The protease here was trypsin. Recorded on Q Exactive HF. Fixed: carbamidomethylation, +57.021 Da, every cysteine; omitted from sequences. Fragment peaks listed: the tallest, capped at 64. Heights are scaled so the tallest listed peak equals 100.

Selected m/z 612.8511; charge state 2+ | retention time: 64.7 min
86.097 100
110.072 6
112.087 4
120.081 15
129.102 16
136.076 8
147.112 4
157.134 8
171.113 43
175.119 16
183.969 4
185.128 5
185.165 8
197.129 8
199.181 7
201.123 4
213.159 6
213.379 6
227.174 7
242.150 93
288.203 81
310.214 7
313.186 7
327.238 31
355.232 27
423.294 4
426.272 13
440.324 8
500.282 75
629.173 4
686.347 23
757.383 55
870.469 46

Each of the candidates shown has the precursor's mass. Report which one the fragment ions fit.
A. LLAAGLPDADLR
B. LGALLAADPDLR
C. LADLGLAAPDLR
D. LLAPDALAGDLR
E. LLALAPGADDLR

B; LGALLAADPDLR.

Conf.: 99%
Assigned peaks: y1+ 175.119 | y2+ 288.203 | y4+ 500.282 | y6+ 686.347 | y7+ 757.383 | y8+ 870.469 | b2+ 171.113 | b3+ 242.150 | b4+ 355.232 | a4+ 327.238 | internal-AL-CO 157.134 | internal-AL 185.128 | internal-LL-CO 199.181 | internal-LL 227.174 | imm. L/I 86.097 | imm. R-NH3 112.087